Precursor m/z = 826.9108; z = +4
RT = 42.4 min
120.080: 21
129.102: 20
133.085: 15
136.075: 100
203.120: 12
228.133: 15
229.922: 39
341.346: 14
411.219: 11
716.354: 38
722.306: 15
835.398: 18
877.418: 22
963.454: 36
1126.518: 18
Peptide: MVAQYEIAGYVGGLVLGTDHSAENITGFYTK (tentative, 60%)
Precursor neutral mass: 3303.614 Da
Annotated peaks: y3 (411.219); y6 (716.354); y16++ (877.418); b6 (722.306); b7 (835.398); b9 (963.454); b10 (1126.518); y1-H2O (129.102); a2 (203.120); int. NI (228.133); Imm-F (120.080); Imm-Y (136.075)

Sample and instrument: The specimen is from Vibrio cholerae O1 biovar El Tor str. N16961. Anti-FLAG co-immunoprecipitation from mid-log LB cultures; SP3 cleanup, reduction, alkylation, trypsin digestion; nanoLC on Acclaim PepMap C18 (50 cm) coupled to Q Exactive Plus; Proteome Discoverer SequestHT search. Enzyme: trypsin. MS2 spectra: HCD, acquired on Q Exactive Plus.